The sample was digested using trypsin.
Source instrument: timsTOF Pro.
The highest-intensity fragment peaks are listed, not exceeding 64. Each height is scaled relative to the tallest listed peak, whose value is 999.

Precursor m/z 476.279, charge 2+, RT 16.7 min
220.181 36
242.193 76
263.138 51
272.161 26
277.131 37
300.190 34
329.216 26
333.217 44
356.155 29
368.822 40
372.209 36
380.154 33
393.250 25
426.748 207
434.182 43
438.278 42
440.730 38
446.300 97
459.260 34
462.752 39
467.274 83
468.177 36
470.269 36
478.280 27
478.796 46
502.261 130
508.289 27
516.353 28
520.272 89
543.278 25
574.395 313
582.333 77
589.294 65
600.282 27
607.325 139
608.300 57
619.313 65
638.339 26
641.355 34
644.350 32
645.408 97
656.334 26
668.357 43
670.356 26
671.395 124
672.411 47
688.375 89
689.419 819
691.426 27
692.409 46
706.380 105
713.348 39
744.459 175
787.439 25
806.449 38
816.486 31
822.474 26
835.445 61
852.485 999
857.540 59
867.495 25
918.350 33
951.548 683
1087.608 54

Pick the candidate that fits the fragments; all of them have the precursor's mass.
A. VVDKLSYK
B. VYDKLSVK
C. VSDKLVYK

Option B: VYDKLSVK. Per candidate, the matched b and y ions number 2 for A, 8 for B and 3 for C.

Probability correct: 99%
Fragment annotation:
333.217  y3
446.300  y4
574.395  y5
689.419  y6
852.485  y7
426.748  y7(2+)
263.138  b2
706.380  b6
688.375  b6-H2O
787.439  b7-H2O
467.274  precursor-H2O(2+)